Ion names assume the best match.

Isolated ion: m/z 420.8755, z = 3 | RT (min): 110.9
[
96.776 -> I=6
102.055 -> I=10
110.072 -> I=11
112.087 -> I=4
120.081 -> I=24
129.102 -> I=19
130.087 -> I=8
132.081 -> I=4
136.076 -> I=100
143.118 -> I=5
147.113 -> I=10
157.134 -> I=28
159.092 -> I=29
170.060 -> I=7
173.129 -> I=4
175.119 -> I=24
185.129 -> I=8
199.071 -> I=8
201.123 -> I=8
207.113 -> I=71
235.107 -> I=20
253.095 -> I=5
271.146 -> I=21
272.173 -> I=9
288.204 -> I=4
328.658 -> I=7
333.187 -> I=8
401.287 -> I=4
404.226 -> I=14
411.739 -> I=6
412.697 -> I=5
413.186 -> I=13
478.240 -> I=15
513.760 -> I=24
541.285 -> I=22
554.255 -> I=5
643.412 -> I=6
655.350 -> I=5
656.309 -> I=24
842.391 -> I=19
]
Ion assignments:
- y3, 333.19
- y4, 404.23
- y5, 541.29
- y5^2+, 271.15
- y6, 656.31
- y6^2+, 328.66
- y7, 842.39
- y8^2+, 478.24
- y9^2+, 513.76
- b2, 235.11
- y7-H2O^2+, 412.70
- y7-NH3^2+, 413.19
- a2, 207.11
- internal-AL-CO, 157.13
- internal-AL, 185.13
- internal-DH, 253.10
- imm(H), 110.07
- imm(Y), 136.08
- imm(W), 159.09
Top hit: AYALWDHASGR[Methyl]
Probability correct: 45%

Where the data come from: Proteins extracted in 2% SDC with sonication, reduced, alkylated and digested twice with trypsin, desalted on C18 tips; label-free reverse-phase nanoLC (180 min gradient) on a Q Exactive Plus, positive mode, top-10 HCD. Conditions of this sample: organism: Synechococcus; treatment: cyanophage infection. enzyme=trypsin. MS/MS fragmentation: HCD.